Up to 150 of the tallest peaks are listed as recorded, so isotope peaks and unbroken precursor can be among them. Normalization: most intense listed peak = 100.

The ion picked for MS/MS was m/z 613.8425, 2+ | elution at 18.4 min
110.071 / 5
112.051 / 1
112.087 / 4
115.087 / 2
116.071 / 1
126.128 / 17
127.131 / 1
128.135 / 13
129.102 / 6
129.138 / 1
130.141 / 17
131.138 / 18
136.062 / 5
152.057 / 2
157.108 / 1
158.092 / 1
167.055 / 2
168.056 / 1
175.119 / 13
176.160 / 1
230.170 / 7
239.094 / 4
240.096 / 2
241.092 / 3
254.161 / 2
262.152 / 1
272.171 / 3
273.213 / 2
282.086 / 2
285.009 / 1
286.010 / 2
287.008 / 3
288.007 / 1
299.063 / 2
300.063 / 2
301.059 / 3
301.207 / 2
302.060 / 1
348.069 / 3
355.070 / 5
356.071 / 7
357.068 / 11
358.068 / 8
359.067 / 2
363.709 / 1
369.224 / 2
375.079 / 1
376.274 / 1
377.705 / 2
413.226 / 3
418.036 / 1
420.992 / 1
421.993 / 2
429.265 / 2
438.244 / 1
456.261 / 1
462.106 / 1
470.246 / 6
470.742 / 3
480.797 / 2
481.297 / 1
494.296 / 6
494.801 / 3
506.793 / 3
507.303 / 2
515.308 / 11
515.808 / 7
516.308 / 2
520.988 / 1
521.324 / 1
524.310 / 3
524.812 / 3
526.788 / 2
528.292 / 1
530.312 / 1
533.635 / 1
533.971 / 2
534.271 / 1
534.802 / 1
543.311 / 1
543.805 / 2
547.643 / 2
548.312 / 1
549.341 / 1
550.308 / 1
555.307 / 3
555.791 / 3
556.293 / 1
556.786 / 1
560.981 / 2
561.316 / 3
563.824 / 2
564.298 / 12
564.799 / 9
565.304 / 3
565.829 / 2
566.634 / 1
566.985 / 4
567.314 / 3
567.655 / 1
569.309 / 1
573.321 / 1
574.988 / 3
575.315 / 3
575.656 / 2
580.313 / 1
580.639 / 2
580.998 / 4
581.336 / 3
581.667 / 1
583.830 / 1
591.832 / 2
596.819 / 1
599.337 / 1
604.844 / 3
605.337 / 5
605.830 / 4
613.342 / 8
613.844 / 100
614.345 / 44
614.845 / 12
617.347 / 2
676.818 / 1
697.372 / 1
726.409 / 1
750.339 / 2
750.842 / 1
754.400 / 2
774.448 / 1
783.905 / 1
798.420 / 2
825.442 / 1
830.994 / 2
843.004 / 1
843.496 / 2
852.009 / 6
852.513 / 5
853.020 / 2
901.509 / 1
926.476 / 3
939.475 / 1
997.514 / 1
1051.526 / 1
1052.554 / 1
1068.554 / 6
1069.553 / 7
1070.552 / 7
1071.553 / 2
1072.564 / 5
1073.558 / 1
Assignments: 175.12 y1+ +R | 697.37 y6+ | 798.42 y7+ +T | 926.48 y8+ +Q | 301.21 b1+ +[TMT6plex]-A | 429.27 b2+ +Q | 530.31 b3+ +T | 617.35 b4+ +S | 754.40 b5+ +H | 377.71 b5++ | 825.44 b6+ +A | 413.23 b6++ | 939.48 b7+ +N | 470.25 b7++ | 1052.55 b8+ +L | 526.79 b8++ | 157.11 y1-H2O+ | 158.09 y1-NH3+ | 456.26 y4-NH3+ | 599.34 b4-H2O+ | 273.21 a1+ | 726.41 a5+ | 604.84 parent-H2O++ | 605.34 parent-NH3++ | 613.84 parent++ | 110.07 H immonium | 112.09 R-NH3 immonium | 230.17 cleaved tag | 126.13 tag reporter | 127.13 tag reporter | 128.14 tag reporter | 129.14 tag reporter | 130.14 tag reporter | 131.14 tag reporter | 614.35 parent++ 13C | 614.85 parent++ 13C2
Peptide matches:
  [TMT6plex]-AQTSHANLR 99%
Mods: a TMT 6/10/11-plex tag on the N-terminus
Precursor mass error: -2.1 ppm
Explained intensity: 50%
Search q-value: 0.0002
Observed mass: 1225.670 Da
Residues whose order the peaks leave open: none

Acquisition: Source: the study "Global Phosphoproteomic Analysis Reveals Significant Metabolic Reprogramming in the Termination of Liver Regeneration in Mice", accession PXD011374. The sample was taken from Mus musculus. Sample conditions: material: liver; extract: phosphopeptides (IMAC enrichment). Protease used: trypsin. Peptides were fragmented with HCD and the spectra were recorded on Q Exactive Plus.